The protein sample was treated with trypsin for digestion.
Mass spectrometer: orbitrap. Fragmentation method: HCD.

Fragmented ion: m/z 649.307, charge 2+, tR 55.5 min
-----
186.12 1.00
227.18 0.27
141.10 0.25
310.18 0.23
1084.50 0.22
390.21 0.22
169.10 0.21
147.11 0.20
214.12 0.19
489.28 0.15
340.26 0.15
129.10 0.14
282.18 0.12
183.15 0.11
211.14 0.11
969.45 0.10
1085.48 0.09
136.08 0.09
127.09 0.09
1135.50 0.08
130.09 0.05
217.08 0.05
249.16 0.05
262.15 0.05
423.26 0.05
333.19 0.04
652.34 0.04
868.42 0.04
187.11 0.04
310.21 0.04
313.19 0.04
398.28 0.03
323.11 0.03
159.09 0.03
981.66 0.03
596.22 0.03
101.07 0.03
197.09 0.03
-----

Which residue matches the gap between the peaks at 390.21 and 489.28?
Gap 99.07: valine (V), residue mass 99.07.

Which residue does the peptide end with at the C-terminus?
That is lysine (K).

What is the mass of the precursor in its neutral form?
The neutral mass is 1296.599 Da, from (m/z − 1.00728) × 2.

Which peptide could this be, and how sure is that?
NVDTSEYVGWK [confident]

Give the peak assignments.
129.10 = y1-H2O | 130.09 = y1-NH3 | 136.08 = imm(Y) | 147.11 = y1 | 159.09 = imm(W) | 186.12 = a2 | 197.09 = b2-NH3 | 214.12 = b2 | 217.08 = DT internal | 333.19 = y2 | 390.21 = y3 | 489.28 = y4 | 652.34 = y5 | 868.42 = y7 | 1084.50 = y9

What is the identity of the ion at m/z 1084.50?
The peak at m/z 1084.50 is y9: the last 9 residues (DTSEYVGWK), charge 1+.

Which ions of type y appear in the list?
y1, y2, y3, y4, y5, y7 and y9.